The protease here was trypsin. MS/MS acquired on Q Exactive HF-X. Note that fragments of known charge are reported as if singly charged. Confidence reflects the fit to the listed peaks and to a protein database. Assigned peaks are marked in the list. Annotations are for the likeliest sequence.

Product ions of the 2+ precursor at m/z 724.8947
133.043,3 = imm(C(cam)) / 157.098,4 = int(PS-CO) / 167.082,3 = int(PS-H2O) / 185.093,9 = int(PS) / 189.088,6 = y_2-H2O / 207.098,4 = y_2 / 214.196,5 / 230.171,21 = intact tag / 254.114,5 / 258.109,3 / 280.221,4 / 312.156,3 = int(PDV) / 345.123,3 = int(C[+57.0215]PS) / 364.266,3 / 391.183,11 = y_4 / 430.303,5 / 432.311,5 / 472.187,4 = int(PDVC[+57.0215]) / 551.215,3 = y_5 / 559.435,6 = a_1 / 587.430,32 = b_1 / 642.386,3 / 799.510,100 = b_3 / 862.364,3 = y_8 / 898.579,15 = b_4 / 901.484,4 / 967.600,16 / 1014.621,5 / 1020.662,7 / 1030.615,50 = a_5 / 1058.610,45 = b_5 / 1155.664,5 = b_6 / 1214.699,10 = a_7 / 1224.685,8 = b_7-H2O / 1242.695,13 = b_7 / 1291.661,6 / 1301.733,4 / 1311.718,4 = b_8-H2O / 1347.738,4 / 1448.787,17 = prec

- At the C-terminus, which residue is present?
  It is threonine (T).

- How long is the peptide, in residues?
  Residue count: 9.

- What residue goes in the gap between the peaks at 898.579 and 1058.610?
  Taking the difference yields 160.031, in agreement with cysteine (C) with carbamidomethylation, residue mass 160.031.

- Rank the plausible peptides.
  1. [+229.1629]-K[+229.1629]PDVC[+57.0215]PSST: 99%

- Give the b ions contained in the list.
  b1, b3, b4, b5, b6 and b7.

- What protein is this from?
  Gamma-interferon-inducible lysosomal thiol reductase (IFI30, P13284), residues 233 to 241.

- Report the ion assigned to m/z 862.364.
  The annotation at m/z 862.364 is y_8, which stands for the last 8 residues (PDVCPSST), charge 1+.

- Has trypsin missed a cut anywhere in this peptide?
  None present.